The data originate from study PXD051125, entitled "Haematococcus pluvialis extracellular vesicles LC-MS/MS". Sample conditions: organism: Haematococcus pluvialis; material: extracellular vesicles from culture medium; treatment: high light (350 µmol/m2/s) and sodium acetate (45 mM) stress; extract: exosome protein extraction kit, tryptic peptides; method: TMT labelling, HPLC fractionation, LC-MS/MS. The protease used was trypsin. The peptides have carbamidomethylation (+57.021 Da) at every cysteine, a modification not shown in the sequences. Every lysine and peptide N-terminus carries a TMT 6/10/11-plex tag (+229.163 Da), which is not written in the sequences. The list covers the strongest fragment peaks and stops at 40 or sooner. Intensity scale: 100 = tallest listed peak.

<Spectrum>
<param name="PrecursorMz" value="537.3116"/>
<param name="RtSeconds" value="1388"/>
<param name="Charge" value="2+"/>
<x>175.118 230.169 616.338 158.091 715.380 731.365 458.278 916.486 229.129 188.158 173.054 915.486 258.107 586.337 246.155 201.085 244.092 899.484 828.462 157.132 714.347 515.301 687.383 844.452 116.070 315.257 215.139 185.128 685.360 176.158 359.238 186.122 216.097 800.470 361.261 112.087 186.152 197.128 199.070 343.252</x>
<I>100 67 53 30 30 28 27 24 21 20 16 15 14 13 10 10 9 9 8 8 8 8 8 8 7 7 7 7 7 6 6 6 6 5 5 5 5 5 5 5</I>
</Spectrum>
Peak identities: 175.118 -> y1 +R | 246.155 -> y2 +A | 359.238 -> y3 +I | 616.338 -> y6 +GAE | 731.365 -> y7 +N(deam) | 343.252 -> b1 +L | 458.278 -> b2 +N(deam) | 515.301 -> b3 +G | 586.337 -> b4 +A | 715.380 -> b5 +E | 828.462 -> b6 +I | 158.091 -> y1-17 | 229.129 -> y2-17 | 315.257 -> a1 | 687.383 -> a5 | 800.470 -> a6 | 157.132 -> internal-IA-28 | 173.054 -> internal-N(deam)G | 185.128 -> internal-IA | 201.085 -> internal-AE | 244.092 -> internal-N(deam)GA | 258.107 -> internal-GAE | 112.087 -> immonium R-17 | 230.169 -> cleaved tag
Leading candidate: LN(deam)GAEIAR - very strong, 99%
Molecular formula: C43[13C]4H81N12[15N]O15
Precursor mass error: +0.6 ppm
Intensity explained: 78%
Source protein: Small ribosomal subunit protein uS3c (rps3, A0A0S2ICY2)
Location: 869-876
Observed mass: 1072.609 Da
Residues whose order the peaks leave open: none